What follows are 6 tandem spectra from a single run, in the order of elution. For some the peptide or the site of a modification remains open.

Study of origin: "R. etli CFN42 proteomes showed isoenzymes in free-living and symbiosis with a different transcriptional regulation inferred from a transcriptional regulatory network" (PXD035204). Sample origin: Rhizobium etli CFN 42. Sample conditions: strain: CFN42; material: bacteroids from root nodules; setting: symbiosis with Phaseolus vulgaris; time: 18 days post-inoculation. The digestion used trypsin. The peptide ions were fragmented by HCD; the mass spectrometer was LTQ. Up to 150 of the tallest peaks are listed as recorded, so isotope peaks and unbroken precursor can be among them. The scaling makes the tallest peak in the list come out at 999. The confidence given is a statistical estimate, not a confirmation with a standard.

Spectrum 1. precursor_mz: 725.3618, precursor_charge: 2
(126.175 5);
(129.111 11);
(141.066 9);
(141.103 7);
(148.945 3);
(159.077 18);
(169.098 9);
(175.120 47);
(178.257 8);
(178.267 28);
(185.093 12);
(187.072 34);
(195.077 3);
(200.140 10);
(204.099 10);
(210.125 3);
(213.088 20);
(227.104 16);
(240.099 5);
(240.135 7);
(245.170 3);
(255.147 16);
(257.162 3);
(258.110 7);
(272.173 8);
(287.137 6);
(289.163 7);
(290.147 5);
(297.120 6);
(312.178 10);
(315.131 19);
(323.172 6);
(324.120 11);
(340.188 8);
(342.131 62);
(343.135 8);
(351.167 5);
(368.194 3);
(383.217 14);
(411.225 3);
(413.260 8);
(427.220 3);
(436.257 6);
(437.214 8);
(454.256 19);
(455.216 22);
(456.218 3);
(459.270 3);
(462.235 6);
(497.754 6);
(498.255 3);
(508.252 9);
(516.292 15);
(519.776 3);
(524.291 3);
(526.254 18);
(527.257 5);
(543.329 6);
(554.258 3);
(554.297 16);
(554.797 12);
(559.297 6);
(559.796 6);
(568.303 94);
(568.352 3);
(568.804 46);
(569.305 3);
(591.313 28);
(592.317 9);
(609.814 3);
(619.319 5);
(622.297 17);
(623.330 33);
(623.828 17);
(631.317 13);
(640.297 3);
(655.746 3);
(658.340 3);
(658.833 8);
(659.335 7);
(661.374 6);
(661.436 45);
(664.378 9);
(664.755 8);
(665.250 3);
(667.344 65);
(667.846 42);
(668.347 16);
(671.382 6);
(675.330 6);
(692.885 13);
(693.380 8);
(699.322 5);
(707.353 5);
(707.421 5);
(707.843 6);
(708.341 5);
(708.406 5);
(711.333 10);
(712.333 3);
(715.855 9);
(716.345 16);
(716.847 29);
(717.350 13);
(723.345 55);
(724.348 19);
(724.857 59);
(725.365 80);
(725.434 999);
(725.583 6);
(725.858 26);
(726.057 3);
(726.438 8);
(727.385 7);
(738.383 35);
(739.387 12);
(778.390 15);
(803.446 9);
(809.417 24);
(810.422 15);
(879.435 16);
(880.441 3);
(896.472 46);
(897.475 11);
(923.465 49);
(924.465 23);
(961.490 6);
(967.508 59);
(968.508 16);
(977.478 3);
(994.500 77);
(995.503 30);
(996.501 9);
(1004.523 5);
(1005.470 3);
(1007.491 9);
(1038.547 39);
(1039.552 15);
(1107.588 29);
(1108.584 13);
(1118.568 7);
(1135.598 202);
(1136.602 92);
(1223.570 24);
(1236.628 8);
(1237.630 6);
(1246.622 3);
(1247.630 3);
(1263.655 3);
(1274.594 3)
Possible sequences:
1) DPELANAFHAAHR with an M+1 precursor, very high, 99%
Protein's organism: Rhizobium etli
Peak labels:
- y1, 175.120
- y2, 312.178
- y3, 383.217
- y4, 454.256
- y5, 591.313
- y6, 738.383
- y7, 809.417
- y8, 923.465
- y8 2+, 462.235
- y9, 994.500
- y9 2+, 497.754
- y10, 1107.588
- y10 2+, 554.297
- y11, 1236.628
- y12 2+, 667.344
- b2, 213.088
- b3, 342.131
- b4, 455.216
- b5, 526.254
- b6, 640.297
- b7, 711.333
- b12, 1274.594
- y9-NH3, 977.478
- y11-H2O 2+, 609.814
- y12-H2O 2+, 658.340
- y12-NH3 2+, 658.833
- b2-H2O, 195.077
- b3-H2O, 324.120
- a2, 185.093
- a4, 427.220
- a5, 498.255
- p-H2O 2+, 715.855
- p-NH3 2+, 716.345
- p 2+, 724.857
- internal PEL, 340.188
- internal PELA, 411.225
- b3 iso1, 343.135
- b4 iso1, 456.218
- b5 iso1, 527.257
- y10 2+ iso1, 554.797
- y5 iso1, 592.317
- y12-NH3 2+ iso1, 659.335
- y12 2+ iso1, 667.846
- y12 2+ iso2, 668.347
- b7 iso1, 712.333
- p-NH3 2+ iso1, 716.847
- p-NH3 2+ iso2, 717.350
- p 2+ iso1, 725.365
- y6 iso1, 739.387
- y7 iso1, 810.422
- y8 iso1, 924.465
- y9 iso1, 995.503
- y9 iso2, 996.501
- y10 iso1, 1108.584
- y11 iso1, 1237.630

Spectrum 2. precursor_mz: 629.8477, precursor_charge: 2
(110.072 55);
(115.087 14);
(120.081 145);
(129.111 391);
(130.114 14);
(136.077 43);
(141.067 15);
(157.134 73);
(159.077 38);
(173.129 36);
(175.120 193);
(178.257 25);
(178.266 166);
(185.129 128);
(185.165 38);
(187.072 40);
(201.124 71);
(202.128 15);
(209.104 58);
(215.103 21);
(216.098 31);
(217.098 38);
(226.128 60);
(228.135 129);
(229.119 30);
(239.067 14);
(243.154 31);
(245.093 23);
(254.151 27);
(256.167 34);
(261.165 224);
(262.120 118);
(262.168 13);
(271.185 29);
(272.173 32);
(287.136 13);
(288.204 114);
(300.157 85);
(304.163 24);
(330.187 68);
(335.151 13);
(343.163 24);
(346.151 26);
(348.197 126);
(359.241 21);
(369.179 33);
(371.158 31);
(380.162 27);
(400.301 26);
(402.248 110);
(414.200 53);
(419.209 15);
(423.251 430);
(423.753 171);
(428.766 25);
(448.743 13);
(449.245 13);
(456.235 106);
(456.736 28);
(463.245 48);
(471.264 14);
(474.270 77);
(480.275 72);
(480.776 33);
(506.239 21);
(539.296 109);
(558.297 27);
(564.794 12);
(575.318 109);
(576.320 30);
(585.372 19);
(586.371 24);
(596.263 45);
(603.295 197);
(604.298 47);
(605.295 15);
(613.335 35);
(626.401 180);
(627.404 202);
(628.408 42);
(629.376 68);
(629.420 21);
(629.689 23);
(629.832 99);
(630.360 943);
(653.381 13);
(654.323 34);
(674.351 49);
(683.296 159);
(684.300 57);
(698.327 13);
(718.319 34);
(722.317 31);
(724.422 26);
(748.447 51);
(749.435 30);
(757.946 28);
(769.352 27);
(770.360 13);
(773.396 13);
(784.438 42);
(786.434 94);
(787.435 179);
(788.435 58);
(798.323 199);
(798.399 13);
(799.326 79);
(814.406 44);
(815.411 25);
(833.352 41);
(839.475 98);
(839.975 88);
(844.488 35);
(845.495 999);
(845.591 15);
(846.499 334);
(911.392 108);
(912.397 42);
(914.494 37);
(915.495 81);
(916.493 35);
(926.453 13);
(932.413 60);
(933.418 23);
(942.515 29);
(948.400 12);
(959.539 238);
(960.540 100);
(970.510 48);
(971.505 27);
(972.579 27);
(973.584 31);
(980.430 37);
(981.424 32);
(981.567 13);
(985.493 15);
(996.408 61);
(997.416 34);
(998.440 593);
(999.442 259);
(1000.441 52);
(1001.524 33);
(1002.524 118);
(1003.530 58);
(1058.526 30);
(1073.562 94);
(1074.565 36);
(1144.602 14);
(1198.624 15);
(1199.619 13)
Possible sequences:
1) LAASQC(cam)PVAAIR with an M+2 precursor, high, 90%
Protein's organism: Rhizobium etli
Peak labels:
- y1, 175.120
- y2, 288.204
- y3, 359.241
- y6, 626.401
- y7, 786.434
- y8, 914.494
- y9, 1001.524
- b2, 185.129
- b3, 256.167
- a2, 157.134
- y6 iso1, 627.404
- y6 iso2, 628.408
- y7 iso1, 787.435
- y7 iso2, 788.435
- y8 iso1, 915.495
- y8 iso2, 916.493
- y9 iso1, 1002.524
- y9 iso2, 1003.530

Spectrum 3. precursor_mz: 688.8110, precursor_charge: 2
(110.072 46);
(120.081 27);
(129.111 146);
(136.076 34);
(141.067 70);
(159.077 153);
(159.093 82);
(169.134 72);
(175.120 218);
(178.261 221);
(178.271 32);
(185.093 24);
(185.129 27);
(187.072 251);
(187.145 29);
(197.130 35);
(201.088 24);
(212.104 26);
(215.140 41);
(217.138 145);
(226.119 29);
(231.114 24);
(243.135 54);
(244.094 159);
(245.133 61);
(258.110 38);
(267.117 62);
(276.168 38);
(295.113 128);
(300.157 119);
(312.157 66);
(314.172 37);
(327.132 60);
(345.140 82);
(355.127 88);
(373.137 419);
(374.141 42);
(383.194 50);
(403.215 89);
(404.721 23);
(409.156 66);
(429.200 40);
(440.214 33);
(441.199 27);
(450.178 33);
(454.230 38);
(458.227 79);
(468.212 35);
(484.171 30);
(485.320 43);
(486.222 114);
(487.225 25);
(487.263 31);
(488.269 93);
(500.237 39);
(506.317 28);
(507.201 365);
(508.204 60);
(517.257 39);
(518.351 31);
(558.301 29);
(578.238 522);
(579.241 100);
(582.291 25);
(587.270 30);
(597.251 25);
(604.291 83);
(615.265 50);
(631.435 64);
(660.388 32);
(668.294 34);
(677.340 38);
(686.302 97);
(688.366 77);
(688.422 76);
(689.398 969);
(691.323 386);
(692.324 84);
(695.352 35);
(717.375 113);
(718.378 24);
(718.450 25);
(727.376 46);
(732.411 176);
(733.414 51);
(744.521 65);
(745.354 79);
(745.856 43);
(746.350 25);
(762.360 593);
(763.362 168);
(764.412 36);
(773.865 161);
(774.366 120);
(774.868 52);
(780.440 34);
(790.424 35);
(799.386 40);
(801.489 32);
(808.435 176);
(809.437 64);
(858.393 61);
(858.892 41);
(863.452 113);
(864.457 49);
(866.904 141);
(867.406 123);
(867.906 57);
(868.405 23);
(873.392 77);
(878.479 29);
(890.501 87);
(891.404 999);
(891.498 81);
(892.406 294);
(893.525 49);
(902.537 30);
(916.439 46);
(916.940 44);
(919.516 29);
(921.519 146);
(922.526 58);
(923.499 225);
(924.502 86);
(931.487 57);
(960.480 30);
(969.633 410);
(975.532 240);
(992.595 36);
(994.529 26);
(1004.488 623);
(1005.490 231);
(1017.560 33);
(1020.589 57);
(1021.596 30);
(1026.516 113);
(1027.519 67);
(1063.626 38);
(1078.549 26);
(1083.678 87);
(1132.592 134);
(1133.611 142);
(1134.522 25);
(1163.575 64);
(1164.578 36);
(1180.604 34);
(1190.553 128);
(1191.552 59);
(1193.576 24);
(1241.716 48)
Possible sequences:
1) N(deam)AGEIEALAGC(cam)DR, very high, 99%
Protein's organism: Rhizobium etli
Peak labels:
- y1, 175.120
- y3, 450.178
- y4, 507.201
- y5, 578.238
- y6, 691.323
- y7, 762.360
- y8, 891.404
- y9, 1004.488
- y11, 1190.553
- b2, 187.072
- b3, 244.094
- b4, 373.137
- b5, 486.222
- b6, 615.265
- b7, 686.302
- b8, 799.386
- y8-H2O, 873.392
- y11-NH3 2+, 587.270
- b4-H2O, 355.127
- b5-H2O, 468.212
- b6-H2O, 597.251
- b7-H2O, 668.294
- a2, 159.077
- a4, 345.140
- a5, 458.227
- internal AL, 185.129
- internal EA, 201.088
- internal EI-CO, 215.140
- internal EI, 243.135
- internal AGE, 258.110
- internal GEI, 300.157
- internal IEA, 314.172
- internal GEIE, 429.200
- b4 iso1, 374.141
- b5 iso1, 487.225
- y4 iso1, 508.204
- y5 iso1, 579.241
- y6 iso1, 692.324
- y7 iso1, 763.362
- y8 iso1, 892.406
- y9 iso1, 1005.490
- y11 iso1, 1191.552

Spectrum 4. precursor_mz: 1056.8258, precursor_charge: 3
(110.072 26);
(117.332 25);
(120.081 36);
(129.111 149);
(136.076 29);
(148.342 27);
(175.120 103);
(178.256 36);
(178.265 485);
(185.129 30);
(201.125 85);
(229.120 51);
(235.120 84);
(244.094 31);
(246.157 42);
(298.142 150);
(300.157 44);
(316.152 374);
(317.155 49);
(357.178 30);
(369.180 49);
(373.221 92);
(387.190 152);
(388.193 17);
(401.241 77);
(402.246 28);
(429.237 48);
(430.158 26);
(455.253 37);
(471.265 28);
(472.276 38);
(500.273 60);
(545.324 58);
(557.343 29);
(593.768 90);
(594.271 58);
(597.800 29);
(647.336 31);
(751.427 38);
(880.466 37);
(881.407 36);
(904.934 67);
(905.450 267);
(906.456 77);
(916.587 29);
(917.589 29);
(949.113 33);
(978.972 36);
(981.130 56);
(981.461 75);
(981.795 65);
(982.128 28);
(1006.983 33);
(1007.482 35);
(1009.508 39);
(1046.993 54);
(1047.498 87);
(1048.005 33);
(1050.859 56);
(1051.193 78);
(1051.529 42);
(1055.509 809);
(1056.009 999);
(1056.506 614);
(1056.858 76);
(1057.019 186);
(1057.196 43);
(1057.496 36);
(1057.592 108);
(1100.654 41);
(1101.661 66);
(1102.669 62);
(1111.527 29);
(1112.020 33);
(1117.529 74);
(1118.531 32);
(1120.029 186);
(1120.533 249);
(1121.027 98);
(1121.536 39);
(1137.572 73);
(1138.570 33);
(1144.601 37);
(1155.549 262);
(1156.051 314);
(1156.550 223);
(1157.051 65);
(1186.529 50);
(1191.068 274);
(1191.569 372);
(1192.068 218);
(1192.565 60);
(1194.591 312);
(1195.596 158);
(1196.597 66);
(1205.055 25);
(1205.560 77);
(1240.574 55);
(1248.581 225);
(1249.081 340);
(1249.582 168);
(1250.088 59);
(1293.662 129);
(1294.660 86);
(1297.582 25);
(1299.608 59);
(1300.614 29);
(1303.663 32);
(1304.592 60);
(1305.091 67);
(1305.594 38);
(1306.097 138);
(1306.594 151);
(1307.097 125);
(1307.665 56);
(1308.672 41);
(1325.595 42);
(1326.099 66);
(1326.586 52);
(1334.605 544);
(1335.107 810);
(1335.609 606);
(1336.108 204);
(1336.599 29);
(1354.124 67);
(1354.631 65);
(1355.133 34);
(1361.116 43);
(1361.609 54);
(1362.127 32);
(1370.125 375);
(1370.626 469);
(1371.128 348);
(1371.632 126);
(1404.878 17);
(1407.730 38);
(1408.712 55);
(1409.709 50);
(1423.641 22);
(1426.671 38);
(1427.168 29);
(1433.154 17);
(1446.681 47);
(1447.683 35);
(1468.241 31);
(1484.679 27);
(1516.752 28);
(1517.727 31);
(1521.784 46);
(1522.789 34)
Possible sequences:
1) LSDLAGDDAAEPGFATSFREPDSSGEWLAR with an M+1 precursor, very high, 99%
Protein's organism: Rhizobium etli
Peak labels:
- y1, 175.120
- y2, 246.157
- y4, 545.324
- y8, 905.450
- y10, 1117.529
- y16 2+, 904.934
- y18 2+, 1006.983
- y20 2+, 1120.029
- y21 2+, 1155.549
- y22 2+, 1191.068
- y23 2+, 1248.581
- y24 2+, 1306.097
- y25 2+, 1334.605
- y26 2+, 1370.125
- y27 2+, 1426.671
- b2, 201.125
- b3, 316.152
- b4, 429.237
- b5, 500.273
- y19-NH3 2+, 1046.993
- y20-NH3 2+, 1111.527
- y24-NH3 2+, 1297.582
- y25-H2O 2+, 1325.595
- y26-H2O 2+, 1361.116
- b3-H2O, 298.142
- a4, 401.241
- a5, 472.276
- internal LA, 185.129
- internal DL, 229.120
- internal AGD, 244.094
- internal DLA, 300.157
- internal DLAG, 357.178
- internal AAEP, 369.180
- internal SDLA, 387.190
- imm(F), 120.081
- b3 iso1, 317.155
- internal SDLA iso1, 388.193
- a4 iso1, 402.246
- y8 iso1, 906.456
- y18 2+ iso1, 1007.482
- y19-NH3 2+ iso1, 1047.498
- y19-NH3 2+ iso2, 1048.005
- y20-NH3 2+ iso1, 1112.020
- y10 iso1, 1118.531
- y20 2+ iso1, 1120.533
- y20 2+ iso2, 1121.027
- y20 2+ iso3, 1121.536
- y21 2+ iso1, 1156.051
- y21 2+ iso2, 1156.550
- y21 2+ iso3, 1157.051
- y22 2+ iso1, 1191.569
- y22 2+ iso2, 1192.068
- y22 2+ iso3, 1192.565
- y23 2+ iso1, 1249.081
- y23 2+ iso2, 1249.582
- y23 2+ iso3, 1250.088
- y24 2+ iso1, 1306.594
- y24 2+ iso2, 1307.097
- y25-H2O 2+ iso1, 1326.099
- y25 2+ iso1, 1335.107
- y25 2+ iso2, 1335.609
- y25 2+ iso3, 1336.108
- y26-H2O 2+ iso1, 1361.609
- y26 2+ iso1, 1370.626
- y26 2+ iso2, 1371.128
- y26 2+ iso3, 1371.632
- y27 2+ iso1, 1427.168

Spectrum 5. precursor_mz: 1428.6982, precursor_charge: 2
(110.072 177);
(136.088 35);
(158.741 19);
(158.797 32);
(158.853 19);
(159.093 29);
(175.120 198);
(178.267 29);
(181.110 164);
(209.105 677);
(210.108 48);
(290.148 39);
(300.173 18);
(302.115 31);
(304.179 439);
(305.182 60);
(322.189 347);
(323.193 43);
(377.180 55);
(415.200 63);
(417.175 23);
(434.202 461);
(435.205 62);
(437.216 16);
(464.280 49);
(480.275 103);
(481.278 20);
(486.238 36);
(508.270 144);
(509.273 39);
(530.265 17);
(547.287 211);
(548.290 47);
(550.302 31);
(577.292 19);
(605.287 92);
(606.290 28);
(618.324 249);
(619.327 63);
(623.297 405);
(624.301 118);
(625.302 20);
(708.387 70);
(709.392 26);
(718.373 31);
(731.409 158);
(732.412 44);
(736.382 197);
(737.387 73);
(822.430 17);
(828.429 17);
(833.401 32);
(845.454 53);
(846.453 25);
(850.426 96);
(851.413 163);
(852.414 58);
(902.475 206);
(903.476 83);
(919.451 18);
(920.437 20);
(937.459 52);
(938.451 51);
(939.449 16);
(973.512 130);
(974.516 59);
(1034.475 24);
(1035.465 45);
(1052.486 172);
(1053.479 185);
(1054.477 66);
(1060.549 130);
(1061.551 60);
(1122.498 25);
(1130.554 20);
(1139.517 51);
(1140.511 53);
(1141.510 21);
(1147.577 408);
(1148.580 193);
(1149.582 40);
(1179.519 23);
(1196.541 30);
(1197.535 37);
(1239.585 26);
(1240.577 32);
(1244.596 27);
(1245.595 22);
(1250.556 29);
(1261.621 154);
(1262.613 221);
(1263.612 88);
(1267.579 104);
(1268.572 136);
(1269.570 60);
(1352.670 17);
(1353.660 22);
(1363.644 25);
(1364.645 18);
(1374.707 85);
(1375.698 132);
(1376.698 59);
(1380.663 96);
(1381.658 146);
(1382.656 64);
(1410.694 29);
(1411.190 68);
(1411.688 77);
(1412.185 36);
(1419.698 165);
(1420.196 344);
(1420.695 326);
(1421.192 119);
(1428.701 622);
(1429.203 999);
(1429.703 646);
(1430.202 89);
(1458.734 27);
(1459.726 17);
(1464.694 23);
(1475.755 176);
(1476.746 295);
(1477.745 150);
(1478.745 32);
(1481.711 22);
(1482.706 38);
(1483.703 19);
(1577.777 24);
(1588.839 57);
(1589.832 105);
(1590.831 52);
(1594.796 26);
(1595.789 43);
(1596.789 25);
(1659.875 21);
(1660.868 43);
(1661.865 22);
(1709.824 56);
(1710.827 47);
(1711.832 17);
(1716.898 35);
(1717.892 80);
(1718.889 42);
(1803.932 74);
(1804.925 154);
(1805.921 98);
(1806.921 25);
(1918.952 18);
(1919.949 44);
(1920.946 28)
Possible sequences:
1) HALWDLNSDSGAITLN(deam)SSAGNLAIGSDR, low, 60%
Peak labels:
- y1, 175.120
- y2, 290.148
- y3, 377.180
- y4, 434.202
- y5, 547.287
- y6, 618.324
- y7, 731.409
- y8, 845.454
- y9, 902.475
- y10, 973.512
- y11, 1060.549
- y12, 1147.577
- y13, 1262.613
- y14, 1375.698
- y15, 1476.746
- y16, 1589.832
- y17, 1660.868
- y18, 1717.892
- y19, 1804.925
- y20, 1919.949
- b2, 209.105
- b3, 322.189
- b4, 508.270
- b5, 623.297
- b6, 736.382
- b7, 850.426
- b8, 937.459
- b9, 1052.486
- b10, 1139.517
- b11, 1196.541
- b12, 1267.579
- b13, 1380.663
- b14, 1481.711
- b15, 1594.796
- b16, 1709.824
- y4-NH3, 417.175
- y5-NH3, 530.265
- y8-NH3, 828.429
- y12-NH3, 1130.554
- y13-H2O, 1244.596
- y15-H2O, 1458.734
- b3-H2O, 304.179
- b5-H2O, 605.287
- b6-H2O, 718.373
- b7-NH3, 833.401
- b8-H2O, 919.451
- b8-NH3, 920.437
- b9-H2O, 1034.475
- b9-NH3, 1035.465
- b10-NH3, 1122.498
- b11-NH3, 1179.519
- b12-NH3, 1250.556
- b13-NH3, 1363.644
- b14-NH3, 1464.694
- b15-NH3, 1577.777
- a2, 181.110
- a4, 480.275
- a6, 708.387
- a7, 822.430
- a12, 1239.585
- a13, 1352.670
- p-H2O 2+, 1419.698
- p-NH3 2+, 1420.196
- p 2+, 1428.701
- internal LW, 300.173
- internal WD, 302.115
- internal LWD, 415.200
- internal ALWD, 486.238
- imm(H), 110.072
- imm(W), 159.093
- b2 iso1, 210.108
- b3-H2O iso1, 305.182
- b3 iso1, 323.193
- y4 iso1, 435.205
- a4 iso1, 481.278
- b4 iso1, 509.273
- y5 iso1, 548.290
- b5-H2O iso1, 606.290
- y6 iso1, 619.327
- b5 iso1, 624.301
- b5 iso2, 625.302
- a6 iso1, 709.392
- y7 iso1, 732.412
- b6 iso1, 737.387
- y8 iso1, 846.453
- y9 iso1, 903.476
- y10 iso1, 974.516
- y11 iso1, 1061.551
- b10 iso1, 1140.511
- b10 iso2, 1141.510
- y12 iso1, 1148.580
- y12 iso2, 1149.582
- b11 iso1, 1197.535
- y13-H2O iso1, 1245.595
- y13 iso1, 1263.612
- b12 iso1, 1268.572
- b12 iso2, 1269.570
- b13-NH3 iso1, 1364.645
- y14 iso1, 1376.698
- b13 iso1, 1381.658
- b13 iso2, 1382.656
- p-NH3 2+ iso1, 1420.695
- p-NH3 2+ iso2, 1421.192
- p 2+ iso1, 1429.203
- p 2+ iso2, 1429.703
- p 2+ iso3, 1430.202
- y15-H2O iso1, 1459.726
- y15 iso1, 1477.745
- y15 iso2, 1478.745
- b14 iso1, 1482.706
- b14 iso2, 1483.703
- y16 iso1, 1590.831
- b15 iso1, 1595.789
- b15 iso2, 1596.789
- y17 iso1, 1661.865
- b16 iso1, 1710.827
- b16 iso2, 1711.832
- y18 iso1, 1718.889
- y19 iso1, 1805.921
- y19 iso2, 1806.921
- y20 iso1, 1920.946

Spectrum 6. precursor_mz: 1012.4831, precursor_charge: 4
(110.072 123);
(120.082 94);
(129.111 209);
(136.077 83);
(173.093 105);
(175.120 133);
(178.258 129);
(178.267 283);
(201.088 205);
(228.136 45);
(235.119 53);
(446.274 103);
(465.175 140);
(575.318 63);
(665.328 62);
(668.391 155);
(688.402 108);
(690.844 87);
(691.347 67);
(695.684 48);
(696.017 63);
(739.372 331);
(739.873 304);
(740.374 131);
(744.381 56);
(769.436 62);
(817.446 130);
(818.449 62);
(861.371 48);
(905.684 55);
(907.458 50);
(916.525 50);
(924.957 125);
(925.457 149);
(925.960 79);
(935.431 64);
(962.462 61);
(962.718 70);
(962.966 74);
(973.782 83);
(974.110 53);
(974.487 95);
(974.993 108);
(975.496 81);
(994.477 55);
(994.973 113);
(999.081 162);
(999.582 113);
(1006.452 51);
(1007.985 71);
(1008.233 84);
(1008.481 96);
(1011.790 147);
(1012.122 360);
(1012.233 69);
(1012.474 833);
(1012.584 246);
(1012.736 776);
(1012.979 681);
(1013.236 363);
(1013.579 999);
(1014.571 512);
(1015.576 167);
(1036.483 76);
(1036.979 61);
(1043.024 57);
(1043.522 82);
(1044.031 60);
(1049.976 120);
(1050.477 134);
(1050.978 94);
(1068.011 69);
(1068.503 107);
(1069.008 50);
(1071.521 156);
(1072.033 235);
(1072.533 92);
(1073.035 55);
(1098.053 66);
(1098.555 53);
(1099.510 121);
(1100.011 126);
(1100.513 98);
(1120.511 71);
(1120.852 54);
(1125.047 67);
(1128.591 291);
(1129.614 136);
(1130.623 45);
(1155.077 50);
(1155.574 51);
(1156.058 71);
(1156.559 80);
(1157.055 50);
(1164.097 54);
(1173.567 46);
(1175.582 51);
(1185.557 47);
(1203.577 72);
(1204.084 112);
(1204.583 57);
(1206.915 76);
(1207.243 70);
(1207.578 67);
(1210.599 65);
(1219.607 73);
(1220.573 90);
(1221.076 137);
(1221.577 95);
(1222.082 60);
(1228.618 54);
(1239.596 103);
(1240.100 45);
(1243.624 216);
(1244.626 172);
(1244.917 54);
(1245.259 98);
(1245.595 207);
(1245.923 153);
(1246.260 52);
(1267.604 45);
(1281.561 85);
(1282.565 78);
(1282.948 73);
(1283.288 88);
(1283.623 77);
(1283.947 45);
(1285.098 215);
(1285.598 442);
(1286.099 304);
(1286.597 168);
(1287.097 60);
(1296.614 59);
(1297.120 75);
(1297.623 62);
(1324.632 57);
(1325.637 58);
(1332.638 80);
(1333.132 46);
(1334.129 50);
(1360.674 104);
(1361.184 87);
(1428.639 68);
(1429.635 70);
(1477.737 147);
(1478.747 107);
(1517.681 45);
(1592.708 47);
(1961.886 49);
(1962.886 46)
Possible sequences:
1) AEIDTYTSREDFYEALGHVLEEPHDDPVELEALSR with an M+1 precursor, very high, 99%
Protein's organism: Rhizobium etli
Peak labels:
- y1, 175.120
- y4, 446.274
- y5, 575.318
- y6, 688.402
- y7, 817.446
- y10, 1128.591
- y11, 1243.624
- y12 2+, 690.844
- y13, 1477.737
- y13 2+, 739.372
- y16 2+, 924.957
- y17 2+, 974.487
- y18 2+, 1043.024
- y18 3+, 695.684
- y32 3+, 1244.917
- y34 3+, 1325.637
- y34 4+, 994.477
- b2, 201.088
- b11, 1281.561
- b12, 1428.639
- b17, 1961.886
- b18 2+, 1049.976
- b19 2+, 1099.510
- b20 2+, 1156.058
- b21 2+, 1220.573
- b22 2+, 1285.098
- y21-NH3 2+, 1155.077
- y22-NH3 2+, 1219.607
- a2, 173.093
- p-NH3 4+, 1007.985
- p 4+, 1012.233
- internal PH, 235.119
- internal PHDD, 465.175
- imm(H), 110.072
- imm(F), 120.082
- imm(Y), 136.077
- y12 2+ iso1, 691.347
- y18 3+ iso1, 696.017
- y13 2+ iso1, 739.873
- y13 2+ iso2, 740.374
- y7 iso1, 818.449
- y16 2+ iso1, 925.457
- y16 2+ iso2, 925.960
- y17 2+ iso1, 974.993
- y17 2+ iso2, 975.496
- p-NH3 4+ iso1, 1008.233
- p-NH3 4+ iso2, 1008.481
- y18 2+ iso1, 1043.522
- y18 2+ iso2, 1044.031
- b18 2+ iso1, 1050.477
- b18 2+ iso2, 1050.978
- b19 2+ iso1, 1100.011
- b19 2+ iso2, 1100.513
- y21-NH3 2+ iso1, 1155.574
- b20 2+ iso1, 1156.559
- b20 2+ iso2, 1157.055
- b21 2+ iso1, 1221.076
- b21 2+ iso2, 1221.577
- b21 2+ iso3, 1222.082
- y11 iso1, 1244.626
- y32 3+ iso1, 1245.259
- y32 3+ iso2, 1245.595
- y32 3+ iso3, 1245.923
- b11 iso1, 1282.565
- b22 2+ iso1, 1285.598
- b22 2+ iso2, 1286.099
- b22 2+ iso3, 1286.597
- b12 iso1, 1429.635
- y13 iso1, 1478.747
- b17 iso1, 1962.886